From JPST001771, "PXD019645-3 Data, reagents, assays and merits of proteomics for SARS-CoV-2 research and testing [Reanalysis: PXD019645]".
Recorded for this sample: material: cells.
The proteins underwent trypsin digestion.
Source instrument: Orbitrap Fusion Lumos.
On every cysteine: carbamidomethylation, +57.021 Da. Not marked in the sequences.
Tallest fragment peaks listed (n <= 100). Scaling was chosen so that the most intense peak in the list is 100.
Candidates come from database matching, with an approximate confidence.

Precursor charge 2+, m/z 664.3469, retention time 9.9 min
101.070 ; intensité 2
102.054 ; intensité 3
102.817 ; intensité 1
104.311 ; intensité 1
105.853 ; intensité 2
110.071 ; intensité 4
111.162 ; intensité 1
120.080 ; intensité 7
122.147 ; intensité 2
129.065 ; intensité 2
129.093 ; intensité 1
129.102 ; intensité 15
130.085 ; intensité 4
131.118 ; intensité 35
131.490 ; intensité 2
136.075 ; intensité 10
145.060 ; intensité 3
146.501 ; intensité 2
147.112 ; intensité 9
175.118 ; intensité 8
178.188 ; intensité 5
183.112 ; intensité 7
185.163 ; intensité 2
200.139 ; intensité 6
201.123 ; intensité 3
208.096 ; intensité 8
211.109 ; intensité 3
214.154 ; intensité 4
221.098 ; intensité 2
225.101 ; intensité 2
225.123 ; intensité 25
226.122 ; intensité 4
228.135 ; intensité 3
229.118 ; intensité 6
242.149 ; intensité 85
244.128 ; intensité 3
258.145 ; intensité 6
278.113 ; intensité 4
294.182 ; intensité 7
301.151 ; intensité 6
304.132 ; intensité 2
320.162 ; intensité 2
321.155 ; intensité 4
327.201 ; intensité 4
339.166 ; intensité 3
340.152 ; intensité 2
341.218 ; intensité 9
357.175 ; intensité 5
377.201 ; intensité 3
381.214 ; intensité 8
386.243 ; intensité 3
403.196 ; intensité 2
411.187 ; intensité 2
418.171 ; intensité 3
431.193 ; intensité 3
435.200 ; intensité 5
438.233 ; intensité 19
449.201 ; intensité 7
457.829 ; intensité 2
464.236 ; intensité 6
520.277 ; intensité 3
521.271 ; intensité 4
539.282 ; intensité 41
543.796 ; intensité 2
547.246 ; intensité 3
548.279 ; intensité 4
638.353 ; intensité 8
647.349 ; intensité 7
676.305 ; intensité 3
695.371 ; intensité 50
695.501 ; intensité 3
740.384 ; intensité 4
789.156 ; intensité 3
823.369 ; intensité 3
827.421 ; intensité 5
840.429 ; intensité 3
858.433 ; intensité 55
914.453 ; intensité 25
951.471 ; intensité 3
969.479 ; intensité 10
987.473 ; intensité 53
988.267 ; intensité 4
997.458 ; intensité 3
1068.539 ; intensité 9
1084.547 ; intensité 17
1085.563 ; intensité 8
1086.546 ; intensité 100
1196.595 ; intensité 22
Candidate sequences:
  IQVEYGVTGSFK: almost certain
Chemical formula: C61H94N14O19; Precursor mass error: -2.0 ppm; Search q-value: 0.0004; Precursor neutral mass: 1326.679 Da; Order not fixed by the main ion series: I1-Q2
Peak identities: 101.070 = imm Q; 102.054 = imm E; 120.080 = imm F; 129.102 = y1-H2O; 130.085 = y1-NH3; 136.075 = imm Y; 145.060 = internal GS; 147.112 = y1; 183.112 = internal VT-H2O; 200.139 = internal QV-CO; 201.123 = internal VT; 211.109 = internal VE-H2O; 214.154 = a2; 225.123 = b2-NH3; 228.135 = internal QV; 229.118 = internal VE; 242.149 = b2; 258.145 = internal GVT; 294.182 = y2; 320.162 = internal YGV; 339.166 = internal QVE-H2O; 341.218 = b3; 357.175 = internal QVE; 381.214 = y3; 438.233 = y4; 449.201 = internal VEYG; 521.271 = y5-H2O; 539.282 = y5; 638.353 = y6; 695.371 = y7; 840.429 = y8-H2O; 858.433 = y8; 969.479 = y9-H2O; 987.473 = y9; 1068.539 = y10-H2O; 1086.546 = y10; 1196.595 = y11-H2O